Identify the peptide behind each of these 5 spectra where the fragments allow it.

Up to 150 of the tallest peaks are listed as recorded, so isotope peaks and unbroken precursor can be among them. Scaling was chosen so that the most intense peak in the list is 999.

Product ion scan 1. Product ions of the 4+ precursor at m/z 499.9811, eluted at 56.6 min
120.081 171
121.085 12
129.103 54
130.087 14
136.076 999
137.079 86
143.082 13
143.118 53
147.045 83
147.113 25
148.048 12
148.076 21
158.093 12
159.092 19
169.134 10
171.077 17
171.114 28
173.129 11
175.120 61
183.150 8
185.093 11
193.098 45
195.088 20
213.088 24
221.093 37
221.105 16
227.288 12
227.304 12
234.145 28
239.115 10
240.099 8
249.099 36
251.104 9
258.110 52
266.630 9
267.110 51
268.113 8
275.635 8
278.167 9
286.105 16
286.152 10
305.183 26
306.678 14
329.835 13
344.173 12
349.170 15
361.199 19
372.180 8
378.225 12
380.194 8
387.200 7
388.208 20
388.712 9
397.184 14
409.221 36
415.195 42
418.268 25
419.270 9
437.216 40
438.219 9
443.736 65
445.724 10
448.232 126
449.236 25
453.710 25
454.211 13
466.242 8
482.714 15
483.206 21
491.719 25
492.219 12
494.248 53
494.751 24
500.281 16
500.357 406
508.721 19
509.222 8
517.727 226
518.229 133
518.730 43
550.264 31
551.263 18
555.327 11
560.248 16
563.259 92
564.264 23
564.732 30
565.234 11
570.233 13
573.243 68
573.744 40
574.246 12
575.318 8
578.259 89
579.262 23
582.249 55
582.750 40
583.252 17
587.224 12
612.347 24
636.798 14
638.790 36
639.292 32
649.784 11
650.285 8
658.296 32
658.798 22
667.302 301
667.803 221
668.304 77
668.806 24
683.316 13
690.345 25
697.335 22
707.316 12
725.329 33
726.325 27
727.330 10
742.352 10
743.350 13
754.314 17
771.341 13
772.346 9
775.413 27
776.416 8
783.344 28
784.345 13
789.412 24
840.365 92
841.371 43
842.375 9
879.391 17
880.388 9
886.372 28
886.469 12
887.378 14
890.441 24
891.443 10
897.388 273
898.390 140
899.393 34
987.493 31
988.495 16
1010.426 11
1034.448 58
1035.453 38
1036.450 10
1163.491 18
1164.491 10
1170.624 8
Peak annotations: 147.113 (y(1)) | 234.145 (y(2)) | 305.183 (y(3)) | 418.268 (y(4)) | 555.327 (y(5)) | 278.167 (y(5)++) | 612.347 (y(6)) | 306.678 (y(6)++) | 775.413 (y(7)) | 388.208 (y(7)++) | 890.441 (y(8)) | 445.724 (y(8)++) | 987.493 (y(9)) | 494.248 (y(9)++) | 329.835 (y(9)+++) | 636.798 (y(12)++) | 286.152 (b(2)) | 415.195 (b(3)) | 578.259 (b(4)) | 725.329 (b(5)) | 1010.426 (b(8)) | 129.103 (y(1)-H2O) | 130.087 (y(1)-NH3) | 783.344 (y(14)-NH3++) | 397.184 (b(3)-H2O) | 560.248 (b(4)-H2O) | 707.316 (b(5)-H2O) | 387.200 (a(3)) | 550.264 (a(4)) | 697.335 (a(5)) | 143.082 (int. T(-h2o)S-CO) | 171.077 (int. T(-h2o)S) | 185.093 (int. SP) | 193.098 (int. YG-CO) | 195.088 (int. GH) | 213.088 (int. PD) | 221.093 (int. YG) | 286.105 (int. DT(-h2o)S) | 409.221 (int. HLAS) | 570.233 (int. PDYGH) | 683.316 (int. PDYGHL) | 120.081 (immonium F) | 136.076 (immonium Y) | 121.085 (immonium F 13C) | 137.079 (immonium Y 13C) | 388.712 (y(7)++ 13C) | 419.270 (y(4) 13C) | 494.751 (y(9)++ 13C) | 551.263 (a(4) 13C) | 579.262 (b(4) 13C) | 776.416 (y(7) 13C) | 891.443 (y(8) 13C) | 988.495 (y(9) 13C)
Best candidate: EREYFDT(-h2o)SPDYGHLASK
Confidence in the match: tentative
Not ruled out: EREYFDTS(-h2o)PDYGHLASK, speculative
Positional isomers that this scan does not fully resolve.

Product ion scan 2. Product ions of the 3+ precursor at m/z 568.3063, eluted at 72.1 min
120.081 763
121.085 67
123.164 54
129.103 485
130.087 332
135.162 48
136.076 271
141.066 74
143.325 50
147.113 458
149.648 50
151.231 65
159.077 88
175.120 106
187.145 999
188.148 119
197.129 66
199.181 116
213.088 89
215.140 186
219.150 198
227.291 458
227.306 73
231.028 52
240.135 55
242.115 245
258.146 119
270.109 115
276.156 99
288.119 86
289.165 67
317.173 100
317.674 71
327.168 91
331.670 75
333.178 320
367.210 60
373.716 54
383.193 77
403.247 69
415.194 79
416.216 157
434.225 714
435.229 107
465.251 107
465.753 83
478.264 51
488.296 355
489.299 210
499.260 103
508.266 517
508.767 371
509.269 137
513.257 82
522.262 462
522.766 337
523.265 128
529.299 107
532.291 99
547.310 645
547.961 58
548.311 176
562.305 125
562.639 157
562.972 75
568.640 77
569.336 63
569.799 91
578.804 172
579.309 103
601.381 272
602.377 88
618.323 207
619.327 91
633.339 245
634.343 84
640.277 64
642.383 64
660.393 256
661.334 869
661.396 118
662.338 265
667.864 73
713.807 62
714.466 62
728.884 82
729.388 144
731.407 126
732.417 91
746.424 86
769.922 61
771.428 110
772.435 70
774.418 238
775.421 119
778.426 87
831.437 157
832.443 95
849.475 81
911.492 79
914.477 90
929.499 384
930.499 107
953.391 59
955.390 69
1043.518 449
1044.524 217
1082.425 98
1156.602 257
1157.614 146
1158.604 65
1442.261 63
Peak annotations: 147.113 (y(1)) | 276.156 (y(2)) | 333.178 (y(3)) | 434.225 (y(4)) | 547.310 (y(5)) | 660.393 (y(6)) | 929.499 (y(9)) | 465.251 (y(9)++) | 728.884 (y(13)++) | 778.426 (y(14)++) | 403.247 (b(3)) | 532.291 (b(4)) | 661.334 (b(5)) | 774.418 (b(6)) | 831.437 (b(7)) | 914.477 (b(8)) | 1043.518 (b(9)) | 522.262 (b(9)++) | 1156.602 (b(10)) | 578.804 (b(10)++) | 129.103 (y(1)-H2O) | 130.087 (y(1)-NH3) | 258.146 (y(2)-H2O) | 416.216 (y(4)-H2O) | 529.299 (y(5)-H2O) | 642.383 (y(6)-H2O) | 771.428 (y(7)-H2O) | 911.492 (y(9)-H2O) | 513.257 (b(9)-H2O++) | 219.150 (a(2)) | 633.339 (a(5)) | 746.424 (a(6)) | 562.305 (prec-H2O+++) | 141.066 (int. GT(-h2o)) | 159.077 (int. TG) | 187.145 (int. LT-CO) | 197.129 (int. LT-H2O) | 213.088 (int. T(-h2o)E) | 215.140 (int. LT) | 270.109 (int. GT(-h2o)E) | 288.119 (int. TGE) | 383.193 (int. ELGT(-h2o)) | 415.194 (int. REE) | 120.081 (immonium F) | 121.085 (immonium F 13C) | 188.148 (int. LT-CO 13C) | 435.229 (y(4) 13C) | 465.753 (y(9)++ 13C) | 522.766 (b(9)++ 13C) | 523.265 (b(9)++ 13C2) | 548.311 (y(5) 13C) | 562.639 (prec-H2O+++ 13C) | 562.972 (prec-H2O+++ 13C2) | 579.309 (b(10)++ 13C) | 634.343 (a(5) 13C) | 661.396 (y(6) 13C) | 662.338 (b(5) 13C) | 729.388 (y(13)++ 13C) | 772.435 (y(7)-H2O 13C) | 775.421 (b(6) 13C) | 832.443 (b(7) 13C) | 930.499 (y(9) 13C) | 1044.524 (b(9) 13C) | 1157.614 (b(10) 13C)
Best candidate: FVREELGT(-h2o)ELLTGEK
Confidence in the match: tentative
Not ruled out: FVREELGTE(-h2o)LLTGEK, speculative
Positional isomers that this scan does not fully resolve.

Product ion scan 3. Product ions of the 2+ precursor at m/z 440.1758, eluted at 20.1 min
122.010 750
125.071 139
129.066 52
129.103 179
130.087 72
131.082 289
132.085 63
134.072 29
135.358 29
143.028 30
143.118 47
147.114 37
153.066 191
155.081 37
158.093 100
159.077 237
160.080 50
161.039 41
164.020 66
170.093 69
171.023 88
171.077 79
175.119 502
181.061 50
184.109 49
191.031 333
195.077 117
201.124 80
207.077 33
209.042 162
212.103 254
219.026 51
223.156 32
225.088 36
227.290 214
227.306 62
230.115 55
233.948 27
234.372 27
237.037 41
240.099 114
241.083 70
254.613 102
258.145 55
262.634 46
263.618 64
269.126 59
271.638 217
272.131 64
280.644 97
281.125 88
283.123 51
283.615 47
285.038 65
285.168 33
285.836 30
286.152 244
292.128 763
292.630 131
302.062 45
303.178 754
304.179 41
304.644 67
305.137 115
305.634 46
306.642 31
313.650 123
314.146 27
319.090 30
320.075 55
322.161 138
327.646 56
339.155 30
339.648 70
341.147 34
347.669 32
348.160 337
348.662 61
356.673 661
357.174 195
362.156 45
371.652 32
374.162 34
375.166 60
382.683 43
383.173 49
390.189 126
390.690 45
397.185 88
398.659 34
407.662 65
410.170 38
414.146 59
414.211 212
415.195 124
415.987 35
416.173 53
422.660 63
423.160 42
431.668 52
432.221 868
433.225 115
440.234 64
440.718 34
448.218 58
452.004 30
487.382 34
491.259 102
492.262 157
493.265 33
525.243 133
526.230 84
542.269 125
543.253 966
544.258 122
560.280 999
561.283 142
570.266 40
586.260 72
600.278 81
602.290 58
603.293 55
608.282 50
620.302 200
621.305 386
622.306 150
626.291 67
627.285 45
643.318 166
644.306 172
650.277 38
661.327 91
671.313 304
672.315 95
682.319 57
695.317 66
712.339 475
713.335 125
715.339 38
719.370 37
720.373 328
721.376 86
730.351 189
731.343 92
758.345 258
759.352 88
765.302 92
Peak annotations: 175.119 (y(1)) | 303.178 (y(2)) | 432.221 (y(3)) | 560.280 (y(4)) | 280.644 (y(4)++) | 643.318 (y(5)) | 322.161 (y(5)++) | 730.351 (y(6)) | 237.037 (b(2)) | 320.075 (b(3)) | 158.093 (y(1)-NH3) | 285.168 (y(2)-H2O) | 286.152 (y(2)-NH3) | 414.211 (y(3)-H2O) | 415.195 (y(3)-NH3) | 542.269 (y(4)-H2O) | 543.253 (y(4)-NH3) | 271.638 (y(4)-H2O++) | 272.131 (y(4)-NH3++) | 626.291 (y(5)-NH3) | 313.650 (y(5)-NH3++) | 712.339 (y(6)-H2O) | 356.673 (y(6)-H2O++) | 219.026 (b(2)-H2O) | 302.062 (b(3)-H2O) | 122.010 (a(1)) | 209.042 (a(2)) | 431.668 (prec-NH3++) | 153.066 (int. ST(-h2o)-H2O) | 171.077 (int. ST(-h2o)) | 184.109 (int. T(-h2o)Q-CO) | 212.103 (int. T(-h2o)Q) | 341.147 (int. T(-h2o)QE) | 304.179 (y(2) 13C) | 357.174 (y(6)-H2O++ 13C) | 433.225 (y(3) 13C) | 544.258 (y(4)-NH3 13C) | 561.283 (y(4) 13C) | 713.335 (y(6)-H2O 13C)
Best candidate: C(mmts)ST(-h2o)QEQR
Confidence in the match: good
Mods: methylthio (MMTS) blocking on C1 and dehydration on T3; Calculated monoisotopic mass: 878.3375 Da; Precursor mass error: -0.5 ppm; Order not fixed by the main ion series: none

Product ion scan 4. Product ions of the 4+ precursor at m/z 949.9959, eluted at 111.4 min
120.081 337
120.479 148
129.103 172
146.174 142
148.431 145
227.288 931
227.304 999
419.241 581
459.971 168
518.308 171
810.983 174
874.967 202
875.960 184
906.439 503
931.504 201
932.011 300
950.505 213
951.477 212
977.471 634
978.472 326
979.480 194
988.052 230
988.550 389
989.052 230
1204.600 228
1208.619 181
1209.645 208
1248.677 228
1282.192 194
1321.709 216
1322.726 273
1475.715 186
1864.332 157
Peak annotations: 419.241 (y(3)) | 518.308 (y(4)) | 906.439 (y(8)) | 977.471 (y(9)) | 1204.600 (y(11)) | 1475.715 (y(14)) | 1208.619 (b(11)) | 1321.709 (b(12)) | 874.967 (b(16)++) | 931.504 (b(17)++) | 988.052 (b(18)++) | 120.081 (immonium F) | 932.011 (b(17)++ 13C) | 978.472 (y(9) 13C) | 979.480 (y(9) 13C2) | 988.550 (b(18)++ 13C) | 989.052 (b(18)++ 13C2)
Best candidate: RIEPTAPESQVLKPSDIILSFDGVNIAN(deam)DGTVPFR
Confidence in the match: fair

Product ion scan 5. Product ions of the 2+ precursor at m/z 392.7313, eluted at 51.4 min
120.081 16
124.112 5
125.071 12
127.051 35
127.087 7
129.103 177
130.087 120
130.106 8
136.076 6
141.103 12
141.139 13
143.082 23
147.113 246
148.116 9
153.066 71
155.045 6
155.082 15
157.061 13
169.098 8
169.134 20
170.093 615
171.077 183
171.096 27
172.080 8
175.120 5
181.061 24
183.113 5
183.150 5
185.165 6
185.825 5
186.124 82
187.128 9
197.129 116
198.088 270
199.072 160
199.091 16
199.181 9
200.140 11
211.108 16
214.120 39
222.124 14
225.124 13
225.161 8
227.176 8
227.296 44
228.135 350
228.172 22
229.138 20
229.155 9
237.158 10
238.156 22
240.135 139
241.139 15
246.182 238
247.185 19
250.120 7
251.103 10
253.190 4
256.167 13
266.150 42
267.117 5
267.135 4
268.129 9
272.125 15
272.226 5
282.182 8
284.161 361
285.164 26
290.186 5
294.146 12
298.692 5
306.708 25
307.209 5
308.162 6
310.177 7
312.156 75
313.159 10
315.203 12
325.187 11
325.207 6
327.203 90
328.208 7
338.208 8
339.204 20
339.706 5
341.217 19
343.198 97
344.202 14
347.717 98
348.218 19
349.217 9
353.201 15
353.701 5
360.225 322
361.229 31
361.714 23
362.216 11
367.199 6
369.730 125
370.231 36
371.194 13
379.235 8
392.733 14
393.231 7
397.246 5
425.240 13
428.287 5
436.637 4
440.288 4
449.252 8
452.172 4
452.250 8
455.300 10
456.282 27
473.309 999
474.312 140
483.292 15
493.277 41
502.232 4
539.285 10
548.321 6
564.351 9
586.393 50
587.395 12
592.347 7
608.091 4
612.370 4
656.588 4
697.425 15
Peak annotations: 147.113 (y(1)) | 246.182 (y(2)) | 360.225 (y(3)) | 473.309 (y(4)) | 237.158 (y(4)++) | 586.393 (y(5)) | 199.072 (b(2)) | 312.156 (b(3)) | 425.240 (b(4)) | 539.285 (b(5)) | 129.103 (y(1)-H2O) | 130.087 (y(1)-NH3) | 228.172 (y(2)-H2O) | 229.155 (y(2)-NH3) | 343.198 (y(3)-NH3) | 455.300 (y(4)-H2O) | 456.282 (y(4)-NH3) | 181.061 (b(2)-H2O) | 294.146 (b(3)-H2O) | 171.077 (a(2)) | 284.161 (a(3)) | 397.246 (a(4)) | 392.733 (prec++) | 169.134 (int. T(-h2o)L-CO) | 186.124 (int. NV-CO) | 197.129 (int. T(-h2o)L) | 199.181 (int. LI-CO) | 200.140 (int. IN-CO) | 214.120 (int. NV) | 227.176 (int. LI) | 228.135 (int. IN) | 327.203 (int. INV) | 341.217 (int. LIN) | 440.288 (int. LINV) | 130.106 (y(1)-H2O 13C) | 148.116 (y(1) 13C) | 172.080 (a(2) 13C) | 187.128 (int. NV-CO 13C) | 229.138 (int. IN 13C) | 247.185 (y(2) 13C) | 285.164 (a(3) 13C) | 313.159 (b(3) 13C) | 328.208 (int. INV 13C) | 344.202 (y(3)-NH3 13C) | 361.229 (y(3) 13C) | 393.231 (prec++ 13C) | 474.312 (y(4) 13C) | 587.395 (y(5) 13C)
Best candidate: DT(-h2o)LINVK
Confidence in the match: tentative
Not ruled out: D(-h2o)TLINVK, speculative
Positional isomers that this scan does not fully resolve.

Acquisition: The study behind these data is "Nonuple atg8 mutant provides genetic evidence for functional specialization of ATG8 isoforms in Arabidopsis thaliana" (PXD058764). The sample derives from Arabidopsis thaliana. Sample details: strain: Col-0; material: seedlings, 7-day-old; extract: streptavidin pull-down of biotinylated proteins, on-bead trypsin digest. Proteolysis was carried out with trypsin. The peptide ions were fragmented by HCD; the mass spectrometer was Orbitrap Exploris 480.